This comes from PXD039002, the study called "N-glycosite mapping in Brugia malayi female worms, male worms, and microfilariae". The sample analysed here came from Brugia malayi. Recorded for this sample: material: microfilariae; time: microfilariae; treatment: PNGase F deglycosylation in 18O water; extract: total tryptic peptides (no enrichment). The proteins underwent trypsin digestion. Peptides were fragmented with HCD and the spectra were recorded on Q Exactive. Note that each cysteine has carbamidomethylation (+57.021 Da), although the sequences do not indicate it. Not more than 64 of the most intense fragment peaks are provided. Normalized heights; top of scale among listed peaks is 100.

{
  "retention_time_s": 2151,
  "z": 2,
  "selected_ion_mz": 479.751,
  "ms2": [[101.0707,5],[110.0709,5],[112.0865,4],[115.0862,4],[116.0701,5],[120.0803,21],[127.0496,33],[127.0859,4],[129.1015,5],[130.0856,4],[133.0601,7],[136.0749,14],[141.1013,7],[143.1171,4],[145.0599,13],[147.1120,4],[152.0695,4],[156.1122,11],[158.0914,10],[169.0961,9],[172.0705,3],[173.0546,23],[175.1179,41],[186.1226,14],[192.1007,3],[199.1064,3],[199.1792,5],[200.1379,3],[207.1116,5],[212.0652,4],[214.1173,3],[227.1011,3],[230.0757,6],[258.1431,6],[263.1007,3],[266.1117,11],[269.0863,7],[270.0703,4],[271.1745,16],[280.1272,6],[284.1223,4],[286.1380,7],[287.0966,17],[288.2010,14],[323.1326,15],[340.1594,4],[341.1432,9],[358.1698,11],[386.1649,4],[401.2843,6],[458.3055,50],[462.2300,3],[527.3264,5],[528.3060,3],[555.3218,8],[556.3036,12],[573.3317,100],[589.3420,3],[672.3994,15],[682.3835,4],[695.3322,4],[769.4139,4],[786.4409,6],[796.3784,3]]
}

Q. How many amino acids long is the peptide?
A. 9 residues.

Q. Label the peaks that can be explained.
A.
112.09  Imm-R-NH3
145.06  a2
158.09  y1-NH3
173.05  b2
175.12  y1
186.12  internal-NV-CO
214.12  internal-NV
230.08  internal-DN
269.09  b3-H2O
270.07  b3-NH3
271.17  y2-NH3
286.14  internal-N[Deamidated]GI
287.10  b3
288.20  y2
358.17  a4
386.16  b4
401.28  y3
458.31  y4
556.30  y5-NH3
573.33  y5
672.40  y6
769.41  y7-NH3
786.44  y7

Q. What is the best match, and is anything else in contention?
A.
* GDNVN[Deamidated]GIIR (very high)

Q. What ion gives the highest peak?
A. At m/z 573.3317: y5, corresponding to the last 5 residues (NGIIR), charge 1+.

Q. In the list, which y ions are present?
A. y1, y2, y3, y4, y5, y6 and y7.

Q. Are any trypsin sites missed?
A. Count: 0.